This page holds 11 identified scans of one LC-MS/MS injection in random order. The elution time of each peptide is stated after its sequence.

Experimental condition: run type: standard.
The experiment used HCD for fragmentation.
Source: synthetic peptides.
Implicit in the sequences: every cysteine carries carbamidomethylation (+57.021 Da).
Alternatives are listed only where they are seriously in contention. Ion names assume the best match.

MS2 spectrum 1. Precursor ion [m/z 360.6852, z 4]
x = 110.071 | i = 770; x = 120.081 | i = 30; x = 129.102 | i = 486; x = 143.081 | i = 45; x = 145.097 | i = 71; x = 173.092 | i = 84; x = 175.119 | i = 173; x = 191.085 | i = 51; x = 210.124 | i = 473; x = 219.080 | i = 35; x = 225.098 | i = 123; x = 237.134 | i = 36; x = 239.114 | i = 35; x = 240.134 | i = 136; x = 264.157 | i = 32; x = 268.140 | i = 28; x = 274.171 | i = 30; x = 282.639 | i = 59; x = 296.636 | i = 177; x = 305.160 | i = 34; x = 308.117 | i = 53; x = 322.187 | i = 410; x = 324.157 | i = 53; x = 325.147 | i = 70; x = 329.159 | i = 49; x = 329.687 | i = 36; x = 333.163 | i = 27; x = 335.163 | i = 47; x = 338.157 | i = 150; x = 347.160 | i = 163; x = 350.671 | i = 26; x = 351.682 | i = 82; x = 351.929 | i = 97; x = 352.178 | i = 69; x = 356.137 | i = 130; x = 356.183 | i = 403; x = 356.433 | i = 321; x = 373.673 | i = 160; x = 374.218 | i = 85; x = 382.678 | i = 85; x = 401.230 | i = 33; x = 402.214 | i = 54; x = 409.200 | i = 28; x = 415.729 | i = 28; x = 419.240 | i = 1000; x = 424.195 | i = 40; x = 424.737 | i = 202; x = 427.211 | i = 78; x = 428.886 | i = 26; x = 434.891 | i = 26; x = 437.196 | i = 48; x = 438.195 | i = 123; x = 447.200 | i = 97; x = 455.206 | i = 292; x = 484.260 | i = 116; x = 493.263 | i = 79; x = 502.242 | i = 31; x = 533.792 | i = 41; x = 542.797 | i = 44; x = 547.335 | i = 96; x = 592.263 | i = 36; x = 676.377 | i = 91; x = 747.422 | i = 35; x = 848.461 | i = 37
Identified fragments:
immonium H	110.071
immonium F	120.081
internal TA-CO	145.097
internal TA	173.092
y1	175.119
internal SM-CO	191.085
y3^2	210.124
internal SM	219.080
b2	225.098
internal VH	237.134
internal HT	239.114
y4^2	274.171
b5^2	296.636
y2-NH3	305.160
y2	322.187
y5-H2O^2	329.687
b6-H2O^2	338.157
b6^2	347.160
b3	356.137
prec-H2O^4	356.183
prec-NH3^4	356.433
b7-H2O^2	373.673
b7^2	382.678
y3-H2O	401.230
y3-NH3	402.214
y7-H2O^2	415.729
y3	419.240
y7^2	424.737
a4	427.211
y11^3	434.891
b4-H2O	437.196
b8-H2O^2	438.195
b8^2	447.200
b4	455.206
y8-H2O^2	484.260
y8^2	493.263
b9-H2O^2	502.242
y9-H2O^2	533.792
y9^2	542.797
y4	547.335
b5	592.263
y5	676.377
y7	848.461
Peptide: HSMVHTAEKPFR
Posterior probability: 0.99
tR = 15.1 min

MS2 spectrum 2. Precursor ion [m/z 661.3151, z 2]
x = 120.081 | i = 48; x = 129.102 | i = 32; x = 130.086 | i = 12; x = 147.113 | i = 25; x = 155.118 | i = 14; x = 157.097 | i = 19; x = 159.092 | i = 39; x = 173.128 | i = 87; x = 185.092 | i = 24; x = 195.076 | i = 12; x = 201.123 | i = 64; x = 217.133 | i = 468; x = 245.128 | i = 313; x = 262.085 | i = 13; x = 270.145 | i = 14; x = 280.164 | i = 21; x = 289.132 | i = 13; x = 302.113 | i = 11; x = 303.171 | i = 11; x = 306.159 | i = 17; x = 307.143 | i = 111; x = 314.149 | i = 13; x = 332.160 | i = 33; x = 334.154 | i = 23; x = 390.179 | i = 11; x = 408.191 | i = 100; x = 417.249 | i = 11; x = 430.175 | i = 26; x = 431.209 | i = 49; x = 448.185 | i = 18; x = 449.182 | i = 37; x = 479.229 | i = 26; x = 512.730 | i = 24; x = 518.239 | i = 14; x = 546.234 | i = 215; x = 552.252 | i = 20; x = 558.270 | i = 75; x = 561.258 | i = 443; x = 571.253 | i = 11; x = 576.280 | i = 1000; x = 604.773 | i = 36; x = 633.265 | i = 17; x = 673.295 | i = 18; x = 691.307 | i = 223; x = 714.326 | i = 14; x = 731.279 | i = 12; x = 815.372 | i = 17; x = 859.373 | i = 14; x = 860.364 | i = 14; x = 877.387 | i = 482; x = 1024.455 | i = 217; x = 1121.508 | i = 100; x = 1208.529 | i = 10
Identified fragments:
immonium F	120.081
y1-H2O	129.102
y1-NH3	130.086
y1	147.113
internal SP-CO	157.097
immonium W	159.092
a2	173.128
internal SP	185.092
b2	201.123
internal PF-CO	217.133
internal PF	245.128
internal TC	262.085
internal PAT	270.145
b3-H2O	280.164
y2-H2O	289.132
internal WD	302.113
internal FW-CO	306.159
y2	307.143
internal SPF-H2O	314.149
internal SPF	332.160
internal FW	334.154
y3-H2O	390.179
y3	408.191
internal PATC	430.175
internal PFW	431.209
internal FWD	449.182
y4	479.229
y8^2	512.730
internal SPFW	518.239
internal PFWD	546.234
y9-H2O^2	552.252
y5-H2O	558.270
y9^2	561.258
y5	576.280
y10^2	604.773
y6-H2O	673.295
y6	691.307
internal PFWDPA	714.326
y7-H2O	859.373
y7-NH3	860.364
y7	877.387
y8	1024.455
y9	1121.508
y10	1208.529
Peptide: LSPFWDPATCK
Posterior probability: 0.99
tR = 42.2 min

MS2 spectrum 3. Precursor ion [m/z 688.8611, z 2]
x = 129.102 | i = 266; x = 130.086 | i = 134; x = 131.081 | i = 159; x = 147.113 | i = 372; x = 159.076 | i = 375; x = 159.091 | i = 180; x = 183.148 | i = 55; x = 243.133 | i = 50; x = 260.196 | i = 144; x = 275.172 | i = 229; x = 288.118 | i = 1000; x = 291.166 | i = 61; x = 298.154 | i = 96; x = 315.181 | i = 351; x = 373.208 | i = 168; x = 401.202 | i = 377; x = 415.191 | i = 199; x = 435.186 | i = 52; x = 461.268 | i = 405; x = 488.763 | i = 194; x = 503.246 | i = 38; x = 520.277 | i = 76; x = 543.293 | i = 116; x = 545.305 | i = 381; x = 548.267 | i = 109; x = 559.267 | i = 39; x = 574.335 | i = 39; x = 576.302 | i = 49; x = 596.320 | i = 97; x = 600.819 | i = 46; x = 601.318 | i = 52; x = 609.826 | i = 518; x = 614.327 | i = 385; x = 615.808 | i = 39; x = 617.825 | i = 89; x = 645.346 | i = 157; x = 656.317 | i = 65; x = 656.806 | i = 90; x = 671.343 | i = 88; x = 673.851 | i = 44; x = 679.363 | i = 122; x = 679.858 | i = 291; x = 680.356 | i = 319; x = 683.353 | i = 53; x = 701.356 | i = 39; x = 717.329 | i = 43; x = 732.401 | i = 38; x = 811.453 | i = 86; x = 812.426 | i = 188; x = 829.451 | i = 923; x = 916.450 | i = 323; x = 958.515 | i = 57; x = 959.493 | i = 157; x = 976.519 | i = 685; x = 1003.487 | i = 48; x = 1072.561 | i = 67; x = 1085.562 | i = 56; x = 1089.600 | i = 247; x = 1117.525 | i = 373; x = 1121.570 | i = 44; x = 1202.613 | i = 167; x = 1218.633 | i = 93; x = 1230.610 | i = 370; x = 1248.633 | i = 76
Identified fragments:
y1-H2O	129.102
y1-NH3	130.086
a2	131.081
y1	147.113
b2	159.076
internal EI	243.133
y2	260.196
b3	288.118
a4	373.208
b4	401.202
y4	461.268
y8^2	488.763
a5	520.277
y9^2	545.305
b5	548.267
b10^2	559.267
y5	576.302
y10-H2O^2	600.819
y10-NH3^2	601.318
y10^2	609.826
b11^2	615.808
y11^2	645.346
prec-H2O^2	679.858
prec-H2O^2+i	680.356
y6	732.401
y7-NH3	812.426
y7	829.451
b8	916.450
y8-H2O	958.515
y8-NH3	959.493
y8	976.519
b9	1003.487
y9	1089.600
b10	1117.525
a11	1202.613
b11	1230.610
Peptide: SAEIFPRDSNLK
Posterior probability: 0.99
tR = 27.7 min

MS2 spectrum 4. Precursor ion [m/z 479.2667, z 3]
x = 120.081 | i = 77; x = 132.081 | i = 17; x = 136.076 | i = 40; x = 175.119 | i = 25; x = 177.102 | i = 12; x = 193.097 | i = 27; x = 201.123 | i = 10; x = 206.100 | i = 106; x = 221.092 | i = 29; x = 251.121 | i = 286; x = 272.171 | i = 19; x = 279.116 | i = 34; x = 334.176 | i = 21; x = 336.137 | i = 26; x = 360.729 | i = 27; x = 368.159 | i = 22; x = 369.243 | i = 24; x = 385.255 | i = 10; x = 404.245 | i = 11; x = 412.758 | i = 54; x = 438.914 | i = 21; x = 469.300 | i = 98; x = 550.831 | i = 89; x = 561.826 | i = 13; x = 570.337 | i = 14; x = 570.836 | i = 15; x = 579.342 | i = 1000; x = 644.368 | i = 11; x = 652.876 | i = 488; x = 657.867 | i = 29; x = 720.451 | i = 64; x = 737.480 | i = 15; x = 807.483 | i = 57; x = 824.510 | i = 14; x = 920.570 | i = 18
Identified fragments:
immonium F	120.081
immonium Y	136.076
y1	175.119
internal GY-CO	193.097
internal LS	201.123
internal GY	221.092
a2	251.121
y2	272.171
b2	279.116
internal GYL	334.176
b3	336.137
y6-NH3^2	360.729
internal FGY	368.159
y6^2	369.243
y3	385.255
y7-NH3^2	404.245
y7^2	412.758
y8^2	469.300
y9^2	550.831
y10-H2O^2	570.337
y10-H2O^2+i	570.836
y10^2	579.342
y11-NH3^2	644.368
y11^2	652.876
y6-NH3	720.451
y6	737.480
y7-NH3	807.483
y7	824.510
y8-NH3	920.570
Peptide: MFGYLSPVRIPR
Posterior probability: 0.99
tR = 42.1 min

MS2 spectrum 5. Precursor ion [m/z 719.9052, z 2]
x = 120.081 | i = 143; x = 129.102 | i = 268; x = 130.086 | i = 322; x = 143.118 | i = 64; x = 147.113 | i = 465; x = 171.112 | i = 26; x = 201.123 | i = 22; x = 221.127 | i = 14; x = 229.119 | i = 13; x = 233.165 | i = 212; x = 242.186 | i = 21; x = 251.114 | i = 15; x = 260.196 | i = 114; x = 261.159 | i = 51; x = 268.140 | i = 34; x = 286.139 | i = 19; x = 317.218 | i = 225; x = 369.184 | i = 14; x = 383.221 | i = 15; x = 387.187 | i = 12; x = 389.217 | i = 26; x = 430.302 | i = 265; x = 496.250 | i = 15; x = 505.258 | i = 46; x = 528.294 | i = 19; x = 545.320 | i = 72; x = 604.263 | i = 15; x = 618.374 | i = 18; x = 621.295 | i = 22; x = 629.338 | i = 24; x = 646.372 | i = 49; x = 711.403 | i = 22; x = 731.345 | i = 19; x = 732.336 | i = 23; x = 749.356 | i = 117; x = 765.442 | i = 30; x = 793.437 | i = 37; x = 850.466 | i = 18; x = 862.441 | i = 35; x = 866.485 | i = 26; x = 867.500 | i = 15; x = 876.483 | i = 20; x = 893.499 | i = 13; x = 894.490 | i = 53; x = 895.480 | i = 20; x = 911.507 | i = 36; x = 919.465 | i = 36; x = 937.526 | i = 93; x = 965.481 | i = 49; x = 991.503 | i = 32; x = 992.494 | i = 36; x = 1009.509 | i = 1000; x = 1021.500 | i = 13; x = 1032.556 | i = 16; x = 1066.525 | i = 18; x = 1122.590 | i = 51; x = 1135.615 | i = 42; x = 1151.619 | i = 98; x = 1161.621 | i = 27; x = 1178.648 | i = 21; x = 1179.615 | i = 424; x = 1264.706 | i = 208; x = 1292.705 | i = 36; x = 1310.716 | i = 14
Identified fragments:
immonium F	120.081
y1-H2O	129.102
y1-NH3	130.086
internal IG-CO	143.118
y1	147.113
internal IG	171.112
internal DI-CO	201.123
internal DI	229.119
a2	233.165
y2-H2O	242.186
y2	260.196
b2	261.159
internal DIG	286.139
y3	317.218
internal TDIG	387.187
b3	389.217
y4	430.302
b8-H2O^2	496.250
b8^2	505.258
b4-NH3	528.294
b4	545.320
a5	618.374
b5-NH3	629.338
b5	646.372
a6	765.442
b6	793.437
a7	866.485
b7	894.490
b8-H2O	991.503
b8	1009.509
b9	1122.590
a10	1151.619
y10	1178.648
b10	1179.615
a11	1264.706
b11	1292.705
Peptide: FIQRTFTDIGIK
Posterior probability: 0.99
tR = 35.8 min

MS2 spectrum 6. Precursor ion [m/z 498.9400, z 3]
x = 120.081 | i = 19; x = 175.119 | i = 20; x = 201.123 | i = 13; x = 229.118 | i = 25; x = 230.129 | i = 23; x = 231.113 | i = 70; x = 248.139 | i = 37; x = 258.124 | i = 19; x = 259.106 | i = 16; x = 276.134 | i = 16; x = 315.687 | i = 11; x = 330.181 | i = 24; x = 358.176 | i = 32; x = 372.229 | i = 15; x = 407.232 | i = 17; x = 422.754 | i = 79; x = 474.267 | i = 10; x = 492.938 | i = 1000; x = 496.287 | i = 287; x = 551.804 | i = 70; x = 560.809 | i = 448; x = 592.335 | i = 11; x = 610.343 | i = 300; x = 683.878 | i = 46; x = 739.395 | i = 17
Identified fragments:
immonium F	120.081
y1	175.119
internal VE-CO	201.123
internal VE	229.118
a2	248.139
b2-H2O	258.124
b2-NH3	259.106
b2	276.134
y5^2	315.687
b3-NH3	358.176
y6^2	372.229
y10^3	407.232
y7^2	422.754
y4	474.267
prec-H2O^3	492.938
y8^2	496.287
y9-H2O^2	551.804
y9^2	560.809
y10^2	610.343
y11^2	683.878
Peptide: QFVEFTIREAVR
Posterior probability: 0.99
tR = 38.7 min

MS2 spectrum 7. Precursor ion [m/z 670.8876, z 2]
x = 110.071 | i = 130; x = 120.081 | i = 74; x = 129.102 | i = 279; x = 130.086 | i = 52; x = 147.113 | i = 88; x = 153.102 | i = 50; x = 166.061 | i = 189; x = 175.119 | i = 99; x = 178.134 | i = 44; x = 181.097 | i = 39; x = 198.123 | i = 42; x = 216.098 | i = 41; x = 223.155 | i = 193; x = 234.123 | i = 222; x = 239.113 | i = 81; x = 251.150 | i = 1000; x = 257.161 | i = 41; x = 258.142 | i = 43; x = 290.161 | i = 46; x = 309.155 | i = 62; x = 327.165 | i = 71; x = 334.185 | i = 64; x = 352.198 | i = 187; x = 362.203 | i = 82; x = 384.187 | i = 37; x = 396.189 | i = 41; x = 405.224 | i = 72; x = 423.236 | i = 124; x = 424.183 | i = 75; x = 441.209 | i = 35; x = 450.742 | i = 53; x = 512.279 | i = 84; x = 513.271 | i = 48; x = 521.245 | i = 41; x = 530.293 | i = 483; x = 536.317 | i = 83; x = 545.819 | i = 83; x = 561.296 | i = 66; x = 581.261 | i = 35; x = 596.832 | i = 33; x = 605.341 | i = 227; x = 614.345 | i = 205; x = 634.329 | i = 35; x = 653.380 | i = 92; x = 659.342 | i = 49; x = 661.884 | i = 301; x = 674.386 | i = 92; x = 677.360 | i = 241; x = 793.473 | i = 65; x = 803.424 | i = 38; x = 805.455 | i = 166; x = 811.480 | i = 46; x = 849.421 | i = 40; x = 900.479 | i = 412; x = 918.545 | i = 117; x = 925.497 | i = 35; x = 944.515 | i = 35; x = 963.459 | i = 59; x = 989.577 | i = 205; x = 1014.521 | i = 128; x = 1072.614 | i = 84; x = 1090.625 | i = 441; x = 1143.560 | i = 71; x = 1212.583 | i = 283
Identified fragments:
immonium H	110.071
immonium F	120.081
y1-H2O	129.102
y1-NH3	130.086
y1	147.113
internal SQ	216.098
a2	223.155
internal HT	239.113
b2	251.150
y2-H2O	257.161
y2-NH3	258.142
b3-H2O	334.185
b3	352.198
y3	362.203
internal PASQ	384.187
b4-H2O	405.224
b4	423.236
y5-H2O	512.279
y5-NH3	513.271
y5	530.293
b5	536.317
y10^2	545.819
y11-H2O^2	605.341
y11^2	614.345
prec-H2O^2	661.884
y6	677.360
b7-H2O	793.473
y7	805.455
b7	811.480
y8	918.545
y9	989.577
y10-H2O	1072.614
y10	1090.625
Peptide: LHTAIKFPASQK
Posterior probability: 0.99
tR = 24.0 min

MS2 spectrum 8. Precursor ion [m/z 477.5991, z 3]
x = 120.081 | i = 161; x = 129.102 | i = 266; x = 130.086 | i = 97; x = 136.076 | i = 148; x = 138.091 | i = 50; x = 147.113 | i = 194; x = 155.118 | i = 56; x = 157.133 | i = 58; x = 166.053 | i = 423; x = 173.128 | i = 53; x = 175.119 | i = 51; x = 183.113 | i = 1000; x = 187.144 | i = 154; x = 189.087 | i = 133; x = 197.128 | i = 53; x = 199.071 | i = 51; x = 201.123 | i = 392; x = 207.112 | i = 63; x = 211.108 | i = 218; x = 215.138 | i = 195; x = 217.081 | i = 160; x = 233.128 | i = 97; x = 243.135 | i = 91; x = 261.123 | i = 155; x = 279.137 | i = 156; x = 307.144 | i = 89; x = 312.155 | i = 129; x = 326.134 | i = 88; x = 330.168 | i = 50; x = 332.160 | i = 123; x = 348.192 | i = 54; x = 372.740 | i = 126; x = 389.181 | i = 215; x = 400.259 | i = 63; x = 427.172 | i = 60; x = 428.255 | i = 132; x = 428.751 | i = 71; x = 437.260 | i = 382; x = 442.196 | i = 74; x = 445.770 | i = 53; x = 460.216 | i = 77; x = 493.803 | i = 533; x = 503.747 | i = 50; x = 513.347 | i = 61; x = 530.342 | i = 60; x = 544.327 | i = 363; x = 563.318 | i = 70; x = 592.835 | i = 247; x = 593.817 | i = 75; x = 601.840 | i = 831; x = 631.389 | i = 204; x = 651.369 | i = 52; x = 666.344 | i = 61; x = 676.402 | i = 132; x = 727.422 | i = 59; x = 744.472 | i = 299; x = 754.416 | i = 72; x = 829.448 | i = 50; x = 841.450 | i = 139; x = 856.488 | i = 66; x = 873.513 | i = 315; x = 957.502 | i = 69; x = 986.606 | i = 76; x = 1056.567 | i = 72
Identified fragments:
y1-H2O	129.102
y1-NH3	130.086
y1	147.113
internal TL-CO	187.144
internal DT-CO	189.087
internal TL-H2O	197.128
internal DT-H2O	199.071
a2	201.123
b2-H2O	211.108
internal TL	215.138
internal DT	217.081
internal LE	243.135
internal DTL-H2O	312.155
b3-H2O	326.134
internal DTL	330.168
y6^2	372.740
y7-H2O^2	428.255
y7-NH3^2	428.751
y7^2	437.260
y8^2	493.803
y4	530.342
y9^2	544.327
y10-H2O^2	592.835
y10^2	601.840
y5	631.389
y11^2	651.369
y6	744.472
y7-NH3	856.488
y7	873.513
y8	986.606
Peptide: EVDTLELTRQVK
Posterior probability: 0.99
tR = 30.4 min

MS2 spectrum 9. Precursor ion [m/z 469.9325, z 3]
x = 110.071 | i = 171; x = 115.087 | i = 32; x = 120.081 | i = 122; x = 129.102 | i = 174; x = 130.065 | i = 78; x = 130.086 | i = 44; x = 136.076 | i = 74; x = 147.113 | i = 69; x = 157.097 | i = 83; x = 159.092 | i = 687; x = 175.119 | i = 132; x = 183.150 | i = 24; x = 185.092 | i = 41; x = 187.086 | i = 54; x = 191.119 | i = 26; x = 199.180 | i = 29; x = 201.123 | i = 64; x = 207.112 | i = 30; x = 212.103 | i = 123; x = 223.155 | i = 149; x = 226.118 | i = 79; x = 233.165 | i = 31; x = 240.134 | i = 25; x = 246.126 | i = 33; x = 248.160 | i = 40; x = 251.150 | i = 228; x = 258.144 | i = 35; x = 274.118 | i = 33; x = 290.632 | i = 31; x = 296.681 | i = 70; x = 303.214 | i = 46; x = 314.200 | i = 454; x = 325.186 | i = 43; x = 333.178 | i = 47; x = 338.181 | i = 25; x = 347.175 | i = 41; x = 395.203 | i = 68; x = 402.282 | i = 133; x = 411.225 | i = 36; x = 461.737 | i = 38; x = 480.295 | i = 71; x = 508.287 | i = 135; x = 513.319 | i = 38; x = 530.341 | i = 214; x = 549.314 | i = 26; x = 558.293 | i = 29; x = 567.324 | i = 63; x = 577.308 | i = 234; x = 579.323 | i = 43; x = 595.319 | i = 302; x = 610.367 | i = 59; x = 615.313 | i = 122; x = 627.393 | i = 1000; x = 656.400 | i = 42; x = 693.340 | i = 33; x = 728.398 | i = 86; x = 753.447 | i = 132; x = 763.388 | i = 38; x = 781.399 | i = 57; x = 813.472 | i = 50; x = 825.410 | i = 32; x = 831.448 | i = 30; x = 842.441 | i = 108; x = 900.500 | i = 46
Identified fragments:
immonium H	110.071
immonium W	159.092
y1	175.119
internal LS	201.123
a2	223.155
internal PQ	226.118
internal LSG-H2O	240.134
internal SW-CO	246.126
b2	251.150
internal LSG	258.144
internal SW	274.118
y2	303.214
y5^2	314.200
internal PQV	325.186
b3	338.181
b4	395.203
y3	402.282
a5	480.295
b5	508.287
y4-NH3	513.319
y4	530.341
a6	567.324
b6-H2O	577.308
y10^2	579.323
b6	595.319
y5-NH3	610.367
y5	627.393
b7-H2O	763.388
b7	781.399
y6	813.472
y7	900.500
Peptide: HLSGLSWPQVKR
Posterior probability: 0.99
tR = 30.5 min

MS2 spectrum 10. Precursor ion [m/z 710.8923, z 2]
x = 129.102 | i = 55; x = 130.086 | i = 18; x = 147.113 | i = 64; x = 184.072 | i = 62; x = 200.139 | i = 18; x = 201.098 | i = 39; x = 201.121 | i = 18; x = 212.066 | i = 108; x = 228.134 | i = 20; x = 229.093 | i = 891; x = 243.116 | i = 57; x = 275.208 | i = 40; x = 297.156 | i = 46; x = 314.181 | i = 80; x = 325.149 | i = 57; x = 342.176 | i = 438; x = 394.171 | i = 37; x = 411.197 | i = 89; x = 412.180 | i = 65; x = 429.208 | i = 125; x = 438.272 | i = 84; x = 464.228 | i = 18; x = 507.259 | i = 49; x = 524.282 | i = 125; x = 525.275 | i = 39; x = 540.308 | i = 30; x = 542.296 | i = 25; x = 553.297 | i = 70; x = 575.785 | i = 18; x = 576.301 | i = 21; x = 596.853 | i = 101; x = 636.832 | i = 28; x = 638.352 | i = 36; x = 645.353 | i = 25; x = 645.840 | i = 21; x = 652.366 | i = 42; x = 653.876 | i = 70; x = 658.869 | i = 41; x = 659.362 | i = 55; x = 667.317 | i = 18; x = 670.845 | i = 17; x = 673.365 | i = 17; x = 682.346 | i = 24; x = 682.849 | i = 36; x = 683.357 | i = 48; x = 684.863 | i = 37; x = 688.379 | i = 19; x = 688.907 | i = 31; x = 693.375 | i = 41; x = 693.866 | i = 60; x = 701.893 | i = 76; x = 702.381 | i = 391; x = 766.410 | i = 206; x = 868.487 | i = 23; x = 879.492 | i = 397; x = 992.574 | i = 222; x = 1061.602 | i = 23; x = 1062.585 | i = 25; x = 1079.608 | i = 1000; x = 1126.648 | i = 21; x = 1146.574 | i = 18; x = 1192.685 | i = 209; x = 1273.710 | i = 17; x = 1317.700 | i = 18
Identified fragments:
y1-H2O	129.102
y1-NH3	130.086
y1	147.113
internal NI-CO	200.139
a2	201.098
b2-NH3	212.066
internal NI	228.134
b2	229.093
y2	275.208
a3	314.181
b3-NH3	325.149
b3	342.176
b4-H2O	411.197
b4-NH3	412.180
b4	429.208
y3	438.272
b5-H2O	524.282
y9^2	540.308
b5	542.296
y4	553.297
y10^2	596.853
b6-NH3	638.352
y11-NH3^2	645.353
y5	652.366
y11^2	653.876
prec-H2O^2	701.893
prec-NH3^2	702.381
y6	766.410
b8	868.487
y7	879.492
y8	992.574
y9-H2O	1061.602
y9-NH3	1062.585
y9	1079.608
b10	1146.574
y10	1192.685
Peptide: NNISIINVDYKK
Posterior probability: 0.99
tR = 58.9 min

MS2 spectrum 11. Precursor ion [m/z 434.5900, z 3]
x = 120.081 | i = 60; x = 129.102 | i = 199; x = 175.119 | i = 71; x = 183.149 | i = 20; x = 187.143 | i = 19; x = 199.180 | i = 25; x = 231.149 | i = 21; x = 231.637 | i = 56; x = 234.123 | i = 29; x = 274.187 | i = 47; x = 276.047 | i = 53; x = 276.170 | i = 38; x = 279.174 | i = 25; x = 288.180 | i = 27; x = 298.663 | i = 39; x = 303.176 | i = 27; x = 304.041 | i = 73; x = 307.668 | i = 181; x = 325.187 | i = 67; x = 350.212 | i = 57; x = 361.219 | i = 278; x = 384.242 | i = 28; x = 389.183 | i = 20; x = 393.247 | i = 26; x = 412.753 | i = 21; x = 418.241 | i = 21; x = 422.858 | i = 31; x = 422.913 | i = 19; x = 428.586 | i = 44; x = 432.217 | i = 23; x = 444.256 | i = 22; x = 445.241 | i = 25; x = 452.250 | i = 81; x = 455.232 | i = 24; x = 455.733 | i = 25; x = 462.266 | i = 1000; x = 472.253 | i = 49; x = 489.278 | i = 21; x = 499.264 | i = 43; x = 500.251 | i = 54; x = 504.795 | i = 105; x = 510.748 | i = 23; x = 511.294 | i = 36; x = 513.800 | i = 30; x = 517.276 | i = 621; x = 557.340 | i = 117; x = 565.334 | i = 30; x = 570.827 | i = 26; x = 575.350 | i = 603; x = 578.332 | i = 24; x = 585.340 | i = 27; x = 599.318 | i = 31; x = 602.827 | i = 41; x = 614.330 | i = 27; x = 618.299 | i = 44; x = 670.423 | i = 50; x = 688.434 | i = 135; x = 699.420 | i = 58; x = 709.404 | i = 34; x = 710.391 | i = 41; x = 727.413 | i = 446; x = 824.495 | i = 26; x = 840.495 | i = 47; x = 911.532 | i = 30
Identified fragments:
immonium F	120.081
y1	175.119
y4^2	231.637
y2	274.187
b2	276.170
y5-H2O^2	279.174
y5^2	288.180
b6-H2O^2	298.663
b6^2	307.668
y3	361.219
y7-H2O^2	384.242
internal FPSG	389.183
y7^2	393.247
y8-H2O^2	412.753
prec-H2O^3	428.586
y4-H2O	444.256
y4-NH3	445.241
internal PSGPL	452.250
y4	462.266
a5	489.278
b5-H2O	499.264
b5-NH3	500.251
y10-H2O^2	504.795
y10^2	513.800
b5	517.276
y5-H2O	557.340
internal PSGPLL	565.334
y5	575.350
y11-H2O^2	578.332
b6	614.330
y6-H2O	670.423
y6	688.434
a7	699.420
b7-H2O	709.404
b7-NH3	710.391
b7	727.413
y8-H2O	824.495
b8	840.495
y9-H2O	911.532
Peptide: KFPSGPLLTSVR
Posterior probability: 0.99
tR = 35.9 min